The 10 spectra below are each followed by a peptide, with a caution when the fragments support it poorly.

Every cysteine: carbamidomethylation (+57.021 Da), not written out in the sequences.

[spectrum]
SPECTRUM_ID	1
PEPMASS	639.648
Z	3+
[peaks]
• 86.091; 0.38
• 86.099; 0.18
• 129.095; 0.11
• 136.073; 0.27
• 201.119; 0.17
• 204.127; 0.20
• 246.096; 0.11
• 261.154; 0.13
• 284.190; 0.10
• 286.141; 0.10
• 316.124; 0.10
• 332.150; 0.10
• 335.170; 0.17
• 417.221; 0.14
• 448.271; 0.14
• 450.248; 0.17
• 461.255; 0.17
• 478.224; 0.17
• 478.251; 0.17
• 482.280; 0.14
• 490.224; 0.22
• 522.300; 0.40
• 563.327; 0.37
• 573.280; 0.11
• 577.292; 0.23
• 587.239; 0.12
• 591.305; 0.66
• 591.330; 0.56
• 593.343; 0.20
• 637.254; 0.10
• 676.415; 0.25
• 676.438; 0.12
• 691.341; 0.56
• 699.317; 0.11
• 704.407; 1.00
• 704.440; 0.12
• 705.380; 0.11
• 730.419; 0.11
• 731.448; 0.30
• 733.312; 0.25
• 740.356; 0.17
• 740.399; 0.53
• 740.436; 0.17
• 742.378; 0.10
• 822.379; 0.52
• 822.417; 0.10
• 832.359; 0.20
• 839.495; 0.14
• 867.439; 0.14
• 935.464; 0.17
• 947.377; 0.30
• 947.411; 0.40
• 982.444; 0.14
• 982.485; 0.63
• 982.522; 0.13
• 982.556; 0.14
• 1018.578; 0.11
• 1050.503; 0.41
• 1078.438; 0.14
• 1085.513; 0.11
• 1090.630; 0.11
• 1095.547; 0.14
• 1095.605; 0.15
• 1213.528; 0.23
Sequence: RSSFIIYDIMNELMGK (confidence 99%)
Ion assignments:
335.170  y3
577.292  y5
691.341  y6
822.379  y7
935.464  y8
1050.503  y9
591.330  b5
704.407  b6
982.485  b8
1095.605  b9
563.327  a5
676.415  a6
86.099  immonium L/I
136.073  immonium Y

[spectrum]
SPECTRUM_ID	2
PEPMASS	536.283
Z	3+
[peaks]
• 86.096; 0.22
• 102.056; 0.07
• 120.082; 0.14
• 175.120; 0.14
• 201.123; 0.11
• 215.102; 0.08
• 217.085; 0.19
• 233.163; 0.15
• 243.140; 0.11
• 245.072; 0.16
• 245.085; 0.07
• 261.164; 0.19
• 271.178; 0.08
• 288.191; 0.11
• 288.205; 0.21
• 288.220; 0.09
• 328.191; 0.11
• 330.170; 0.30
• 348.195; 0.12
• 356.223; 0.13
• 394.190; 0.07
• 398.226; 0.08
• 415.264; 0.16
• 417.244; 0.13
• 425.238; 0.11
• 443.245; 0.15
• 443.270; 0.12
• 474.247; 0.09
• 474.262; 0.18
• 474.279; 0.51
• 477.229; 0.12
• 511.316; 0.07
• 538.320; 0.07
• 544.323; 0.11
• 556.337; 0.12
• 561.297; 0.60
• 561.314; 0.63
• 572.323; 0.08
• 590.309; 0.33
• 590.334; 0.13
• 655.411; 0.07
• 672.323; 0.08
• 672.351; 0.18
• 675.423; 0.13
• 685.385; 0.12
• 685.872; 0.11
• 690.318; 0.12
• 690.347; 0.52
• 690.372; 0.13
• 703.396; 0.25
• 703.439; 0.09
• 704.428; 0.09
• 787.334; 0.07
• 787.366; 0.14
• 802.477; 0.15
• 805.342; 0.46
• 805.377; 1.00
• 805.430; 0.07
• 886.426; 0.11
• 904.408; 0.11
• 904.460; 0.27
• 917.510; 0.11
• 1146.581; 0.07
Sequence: LFSLELVDESGEIR (confidence 99%)
Ion assignments:
175.120  y1
288.205  y2
417.244  y3
474.262  y4
561.297  y5
690.347  y6
805.377  y7
904.460  y8
1146.581  y10
261.164  b2
348.195  b3
590.309  b5
703.396  b6
802.477  b7
917.510  b8
271.178  y2-NH3
672.323  y6-H2O
787.366  y7-H2O
394.190  y7-H2O^2
886.426  y8-H2O
443.270  b4-H2O
572.323  b5-H2O
685.385  b6-H2O
233.163  a2
201.123  internal SL
215.102  internal VD
217.085  internal ES
328.191  internal LVD
330.170  internal SLE
356.223  internal LEL
86.096  immonium L/I
102.056  immonium E
120.082  immonium F

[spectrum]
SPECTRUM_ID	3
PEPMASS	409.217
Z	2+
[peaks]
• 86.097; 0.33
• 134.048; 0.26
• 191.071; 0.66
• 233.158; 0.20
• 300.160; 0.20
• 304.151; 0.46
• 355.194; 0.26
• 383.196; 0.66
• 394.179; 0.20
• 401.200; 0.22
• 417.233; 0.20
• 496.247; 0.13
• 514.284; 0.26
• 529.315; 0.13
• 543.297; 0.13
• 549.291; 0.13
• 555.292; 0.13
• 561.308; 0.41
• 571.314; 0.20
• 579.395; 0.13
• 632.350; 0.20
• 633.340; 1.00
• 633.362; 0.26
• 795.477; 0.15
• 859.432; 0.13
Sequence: EASILLGD (confidence 90%)
Ion assignments:
304.151  y3
417.233  y4
401.200  b4
514.284  b5
383.196  b4-H2O
86.097  immonium L/I

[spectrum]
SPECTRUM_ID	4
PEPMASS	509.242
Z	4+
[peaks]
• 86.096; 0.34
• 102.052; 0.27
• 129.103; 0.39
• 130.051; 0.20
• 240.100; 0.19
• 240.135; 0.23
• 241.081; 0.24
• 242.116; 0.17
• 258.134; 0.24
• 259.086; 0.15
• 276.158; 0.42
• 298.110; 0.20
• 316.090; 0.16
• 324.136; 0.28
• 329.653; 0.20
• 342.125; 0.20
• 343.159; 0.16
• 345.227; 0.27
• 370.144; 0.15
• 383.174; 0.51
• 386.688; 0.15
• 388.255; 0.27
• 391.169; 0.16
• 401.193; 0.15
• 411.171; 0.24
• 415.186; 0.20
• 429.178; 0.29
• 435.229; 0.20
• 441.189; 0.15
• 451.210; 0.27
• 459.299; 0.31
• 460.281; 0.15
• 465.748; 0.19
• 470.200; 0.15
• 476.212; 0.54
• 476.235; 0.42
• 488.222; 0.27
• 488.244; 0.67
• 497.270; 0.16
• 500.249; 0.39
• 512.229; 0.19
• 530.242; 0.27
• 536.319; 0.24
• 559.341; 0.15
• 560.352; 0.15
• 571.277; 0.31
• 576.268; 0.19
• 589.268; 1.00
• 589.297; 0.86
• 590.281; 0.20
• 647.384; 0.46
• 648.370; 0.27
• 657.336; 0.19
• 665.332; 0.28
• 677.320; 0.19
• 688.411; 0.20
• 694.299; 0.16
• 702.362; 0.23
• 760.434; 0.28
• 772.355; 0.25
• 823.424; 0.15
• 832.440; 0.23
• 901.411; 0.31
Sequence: KRGEGEDEVEEESTALQK (confidence 90%)
Ion assignments:
388.255  y3
459.299  y4
560.352  y5
647.384  y6
657.336  b6
772.355  b7
386.688  b7^2
901.411  b8
451.210  b8^2
694.299  b12^2
129.103  y1-H2O
86.096  immonium L/I

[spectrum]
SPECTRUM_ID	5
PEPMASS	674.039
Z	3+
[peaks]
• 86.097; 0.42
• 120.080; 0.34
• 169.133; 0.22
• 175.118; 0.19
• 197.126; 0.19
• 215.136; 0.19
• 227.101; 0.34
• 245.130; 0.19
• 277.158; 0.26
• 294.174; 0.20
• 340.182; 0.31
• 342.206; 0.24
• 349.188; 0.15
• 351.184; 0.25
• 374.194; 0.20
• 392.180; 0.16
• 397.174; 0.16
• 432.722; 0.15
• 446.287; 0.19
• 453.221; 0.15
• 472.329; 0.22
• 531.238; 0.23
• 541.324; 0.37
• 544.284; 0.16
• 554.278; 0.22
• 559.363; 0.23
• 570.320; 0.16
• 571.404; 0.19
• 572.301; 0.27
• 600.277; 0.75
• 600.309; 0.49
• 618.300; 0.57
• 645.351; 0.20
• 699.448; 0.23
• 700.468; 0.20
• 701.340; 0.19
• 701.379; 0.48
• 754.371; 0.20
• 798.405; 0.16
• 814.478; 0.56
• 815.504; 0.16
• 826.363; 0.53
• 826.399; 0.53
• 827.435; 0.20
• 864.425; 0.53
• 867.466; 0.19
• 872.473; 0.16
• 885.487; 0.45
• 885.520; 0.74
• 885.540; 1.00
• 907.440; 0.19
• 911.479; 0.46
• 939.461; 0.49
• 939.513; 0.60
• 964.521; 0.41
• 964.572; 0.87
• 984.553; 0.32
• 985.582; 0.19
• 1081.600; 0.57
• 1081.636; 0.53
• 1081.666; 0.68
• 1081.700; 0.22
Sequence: HAPFFPELPVADQVALLR (confidence 90%)
Ion assignments:
175.118  y1
472.329  y4
699.448  y6
814.478  y7
885.520  y8
1081.636  y10
541.324  y10^2
453.221  b4
826.399  b7
939.461  b8
911.479  a8
86.097  immonium L/I
120.080  immonium F

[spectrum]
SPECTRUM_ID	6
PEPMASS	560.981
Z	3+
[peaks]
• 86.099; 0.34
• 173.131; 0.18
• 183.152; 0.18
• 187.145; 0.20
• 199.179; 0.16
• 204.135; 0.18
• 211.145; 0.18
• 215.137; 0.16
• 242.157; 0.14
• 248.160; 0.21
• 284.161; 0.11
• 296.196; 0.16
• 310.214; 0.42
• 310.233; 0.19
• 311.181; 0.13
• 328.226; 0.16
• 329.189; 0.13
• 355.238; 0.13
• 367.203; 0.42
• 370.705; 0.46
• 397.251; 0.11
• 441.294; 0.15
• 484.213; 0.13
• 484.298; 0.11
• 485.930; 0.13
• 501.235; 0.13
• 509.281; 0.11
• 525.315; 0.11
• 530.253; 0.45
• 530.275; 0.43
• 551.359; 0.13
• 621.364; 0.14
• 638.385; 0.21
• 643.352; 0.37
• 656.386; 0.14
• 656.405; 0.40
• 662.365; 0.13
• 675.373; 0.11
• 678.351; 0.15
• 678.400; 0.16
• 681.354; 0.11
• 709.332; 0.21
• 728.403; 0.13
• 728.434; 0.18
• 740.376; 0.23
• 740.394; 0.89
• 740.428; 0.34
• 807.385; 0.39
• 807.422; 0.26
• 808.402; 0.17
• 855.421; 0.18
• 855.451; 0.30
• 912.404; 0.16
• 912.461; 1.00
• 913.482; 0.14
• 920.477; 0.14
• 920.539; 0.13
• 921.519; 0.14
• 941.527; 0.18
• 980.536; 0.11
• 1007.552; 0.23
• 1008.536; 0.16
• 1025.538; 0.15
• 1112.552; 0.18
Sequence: LTILQSLGDPLYYGK (confidence 99%)
Ion assignments:
204.135  y2
367.203  y3
530.253  y4
643.352  y5
740.394  y6
370.705  y6^2
855.421  y7
912.461  y8
1025.538  y9
1112.552  y10
215.137  b2
328.226  b3
656.405  b6
941.527  b9
310.214  b3-H2O
551.359  b5-H2O
638.385  b6-H2O
187.145  a2
183.152  internal PL-CO
211.145  internal PL
355.238  internal ILQ
86.099  immonium L/I

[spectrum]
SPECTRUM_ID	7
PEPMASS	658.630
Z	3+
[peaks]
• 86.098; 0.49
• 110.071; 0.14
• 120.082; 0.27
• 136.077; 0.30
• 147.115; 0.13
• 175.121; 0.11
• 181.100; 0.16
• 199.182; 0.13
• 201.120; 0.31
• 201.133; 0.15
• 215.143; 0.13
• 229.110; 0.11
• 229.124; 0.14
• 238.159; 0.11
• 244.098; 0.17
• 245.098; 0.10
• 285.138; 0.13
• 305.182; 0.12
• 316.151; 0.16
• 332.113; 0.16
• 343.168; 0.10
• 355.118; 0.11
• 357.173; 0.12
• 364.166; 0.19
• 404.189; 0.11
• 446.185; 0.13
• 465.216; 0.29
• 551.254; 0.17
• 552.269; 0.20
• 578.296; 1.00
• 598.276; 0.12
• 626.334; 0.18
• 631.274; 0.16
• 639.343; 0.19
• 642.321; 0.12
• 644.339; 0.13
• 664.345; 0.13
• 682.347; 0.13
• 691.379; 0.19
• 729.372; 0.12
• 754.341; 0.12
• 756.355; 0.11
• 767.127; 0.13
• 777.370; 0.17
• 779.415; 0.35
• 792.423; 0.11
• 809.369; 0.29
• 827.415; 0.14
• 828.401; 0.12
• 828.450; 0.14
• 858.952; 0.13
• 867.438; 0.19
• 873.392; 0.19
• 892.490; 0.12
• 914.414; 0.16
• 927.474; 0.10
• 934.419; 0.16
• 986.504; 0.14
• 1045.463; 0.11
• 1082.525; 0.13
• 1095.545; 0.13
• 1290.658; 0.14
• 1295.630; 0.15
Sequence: DLQDQLSEMHDELDSAK (confidence 99%)
Ion assignments:
147.115  y1
305.182  y3
777.370  y7
914.414  y8
1045.463  y9
631.274  y11^2
809.369  y14^2
873.392  y15^2
357.173  b3
201.120  a2
316.151  internal LDS
86.098  immonium L/I
110.071  immonium H

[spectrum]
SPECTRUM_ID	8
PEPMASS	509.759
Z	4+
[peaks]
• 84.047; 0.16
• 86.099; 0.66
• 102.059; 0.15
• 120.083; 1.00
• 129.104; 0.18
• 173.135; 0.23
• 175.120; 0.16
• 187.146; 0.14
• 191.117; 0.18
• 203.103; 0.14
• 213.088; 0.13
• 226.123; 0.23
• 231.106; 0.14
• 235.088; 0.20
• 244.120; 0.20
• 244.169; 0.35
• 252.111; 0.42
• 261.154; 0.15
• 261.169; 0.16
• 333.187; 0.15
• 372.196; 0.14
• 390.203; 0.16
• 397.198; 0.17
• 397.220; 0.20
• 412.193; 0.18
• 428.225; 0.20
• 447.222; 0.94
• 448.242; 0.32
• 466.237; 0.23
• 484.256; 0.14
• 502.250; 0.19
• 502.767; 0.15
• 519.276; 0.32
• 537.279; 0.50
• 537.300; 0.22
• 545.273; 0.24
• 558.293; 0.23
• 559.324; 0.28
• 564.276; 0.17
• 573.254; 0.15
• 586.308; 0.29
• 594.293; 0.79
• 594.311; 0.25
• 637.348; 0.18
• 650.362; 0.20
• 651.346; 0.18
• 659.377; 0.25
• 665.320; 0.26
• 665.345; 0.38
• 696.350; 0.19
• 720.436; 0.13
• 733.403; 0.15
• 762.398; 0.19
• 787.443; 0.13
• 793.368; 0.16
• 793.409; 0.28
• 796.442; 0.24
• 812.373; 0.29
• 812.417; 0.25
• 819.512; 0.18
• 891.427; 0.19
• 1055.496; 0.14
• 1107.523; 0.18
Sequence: NHTLALTETGSVFAFGENK (confidence 99%)
Ion assignments:
261.154  y2
390.203  y3
447.222  y4
594.293  y5
665.320  y6
1055.496  y10
252.111  b2
466.237  b4
537.279  b5
650.362  b6
519.276  b5-H2O
733.403  b7-H2O
1107.523  b11-H2O
86.099  immonium L/I
120.083  immonium F

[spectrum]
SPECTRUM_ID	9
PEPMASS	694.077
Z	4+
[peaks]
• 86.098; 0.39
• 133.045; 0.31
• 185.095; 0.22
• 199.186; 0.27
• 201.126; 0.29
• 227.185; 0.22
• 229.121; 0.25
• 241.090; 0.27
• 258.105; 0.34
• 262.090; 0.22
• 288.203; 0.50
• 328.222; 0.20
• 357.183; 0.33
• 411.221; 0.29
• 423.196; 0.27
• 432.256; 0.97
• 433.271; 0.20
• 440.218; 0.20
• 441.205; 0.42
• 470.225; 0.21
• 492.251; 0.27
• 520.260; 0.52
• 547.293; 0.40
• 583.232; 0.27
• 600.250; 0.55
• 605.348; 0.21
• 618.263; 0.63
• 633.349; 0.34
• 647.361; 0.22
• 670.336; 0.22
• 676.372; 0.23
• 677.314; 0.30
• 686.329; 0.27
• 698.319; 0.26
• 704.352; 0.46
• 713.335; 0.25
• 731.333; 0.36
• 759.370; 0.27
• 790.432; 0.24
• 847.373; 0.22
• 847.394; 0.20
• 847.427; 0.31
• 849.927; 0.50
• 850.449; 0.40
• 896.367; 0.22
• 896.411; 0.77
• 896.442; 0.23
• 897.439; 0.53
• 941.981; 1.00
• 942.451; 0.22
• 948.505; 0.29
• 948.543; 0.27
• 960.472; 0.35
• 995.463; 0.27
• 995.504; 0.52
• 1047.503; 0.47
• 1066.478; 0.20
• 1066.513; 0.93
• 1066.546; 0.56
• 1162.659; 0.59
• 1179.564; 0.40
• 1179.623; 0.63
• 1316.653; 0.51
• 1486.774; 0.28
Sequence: QEVTCLCPSPDGLHLAVGYEDGSIR (confidence 99%)
Ion assignments:
288.203  y2
432.256  y4
547.293  y5
896.411  y8
995.463  y9
1066.513  y10
1179.623  y11
1316.653  y12
1486.774  y14
849.927  y16^2
941.981  y18^2
258.105  b2
357.183  b3
618.263  b5
731.333  b6
440.218  b4-H2O
441.205  b4-NH3
600.250  b5-H2O
713.335  b6-H2O
423.196  internal DGLH
86.098  immonium L/I

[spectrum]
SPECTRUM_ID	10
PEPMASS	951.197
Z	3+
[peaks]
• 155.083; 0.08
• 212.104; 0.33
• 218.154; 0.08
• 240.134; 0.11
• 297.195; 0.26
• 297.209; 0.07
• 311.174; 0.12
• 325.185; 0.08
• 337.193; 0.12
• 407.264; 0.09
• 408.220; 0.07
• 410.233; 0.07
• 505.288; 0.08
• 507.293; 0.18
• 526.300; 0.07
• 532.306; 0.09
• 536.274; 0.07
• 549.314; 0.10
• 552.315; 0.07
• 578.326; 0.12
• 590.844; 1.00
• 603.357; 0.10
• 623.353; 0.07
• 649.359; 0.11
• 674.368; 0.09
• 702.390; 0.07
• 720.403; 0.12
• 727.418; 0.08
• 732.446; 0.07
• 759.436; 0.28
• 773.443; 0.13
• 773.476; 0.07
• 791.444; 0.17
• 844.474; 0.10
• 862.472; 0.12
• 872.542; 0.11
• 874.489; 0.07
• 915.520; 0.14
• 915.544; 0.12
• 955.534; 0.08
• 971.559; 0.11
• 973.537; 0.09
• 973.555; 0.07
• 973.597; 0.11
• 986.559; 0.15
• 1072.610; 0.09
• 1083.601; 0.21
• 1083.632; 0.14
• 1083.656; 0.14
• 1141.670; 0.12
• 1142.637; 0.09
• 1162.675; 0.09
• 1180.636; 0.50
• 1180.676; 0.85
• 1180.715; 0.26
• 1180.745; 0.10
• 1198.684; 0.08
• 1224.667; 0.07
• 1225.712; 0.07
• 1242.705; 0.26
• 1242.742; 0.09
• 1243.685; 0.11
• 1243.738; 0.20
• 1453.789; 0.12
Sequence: GGPGPGLLALSALGFCLM[Oxidation]LQVSAKRPPK (confidence 60%)
Ion assignments:
1243.685  y23^2
212.104  b3
536.274  b7
649.359  b8
720.403  b9
702.390  b9-H2O
973.537  b12-H2O

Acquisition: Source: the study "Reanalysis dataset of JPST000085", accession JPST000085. Sample source (organism): Homo sapiens. Digested with trypsin. The instrument used was TripleTOF 5600.